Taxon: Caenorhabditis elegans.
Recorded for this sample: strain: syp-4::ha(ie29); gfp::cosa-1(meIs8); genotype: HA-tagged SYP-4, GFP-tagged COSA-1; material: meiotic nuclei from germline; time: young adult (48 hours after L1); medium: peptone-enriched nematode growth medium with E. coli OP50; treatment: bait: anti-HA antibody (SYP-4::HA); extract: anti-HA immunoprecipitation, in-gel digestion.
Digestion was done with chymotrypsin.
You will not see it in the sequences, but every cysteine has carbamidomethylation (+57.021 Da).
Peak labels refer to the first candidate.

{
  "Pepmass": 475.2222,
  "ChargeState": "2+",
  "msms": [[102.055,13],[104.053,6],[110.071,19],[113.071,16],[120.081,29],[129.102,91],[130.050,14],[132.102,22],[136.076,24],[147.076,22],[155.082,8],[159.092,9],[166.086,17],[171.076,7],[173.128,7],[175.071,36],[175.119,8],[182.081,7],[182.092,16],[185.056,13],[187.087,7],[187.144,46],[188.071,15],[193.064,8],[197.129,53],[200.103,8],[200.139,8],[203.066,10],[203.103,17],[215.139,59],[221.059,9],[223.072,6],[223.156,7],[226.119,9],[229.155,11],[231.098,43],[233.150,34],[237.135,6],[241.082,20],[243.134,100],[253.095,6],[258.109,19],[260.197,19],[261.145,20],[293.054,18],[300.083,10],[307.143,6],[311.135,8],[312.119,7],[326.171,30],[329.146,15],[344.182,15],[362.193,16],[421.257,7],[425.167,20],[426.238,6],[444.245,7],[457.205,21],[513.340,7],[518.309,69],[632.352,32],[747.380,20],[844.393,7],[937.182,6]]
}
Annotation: 166.09 = y1; 421.26 = y3; 518.31 = y4; 632.35 = y5; 747.38 = y6; 203.07 = b2; 185.06 = b2-H2O; 300.08 = b3-H2O; 175.07 = a2; 120.08 = imm F
Putative peptide: DSDNPRVF
Chance of being right: 99%
Theoretical neutral mass: 948.4301 Da
Mass error: -0.3 ppm
Bonds covered: 5 of 7
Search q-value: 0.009
Measured neutral mass: 948.430 Da
Order taken from the database: D1-S2, R6-V7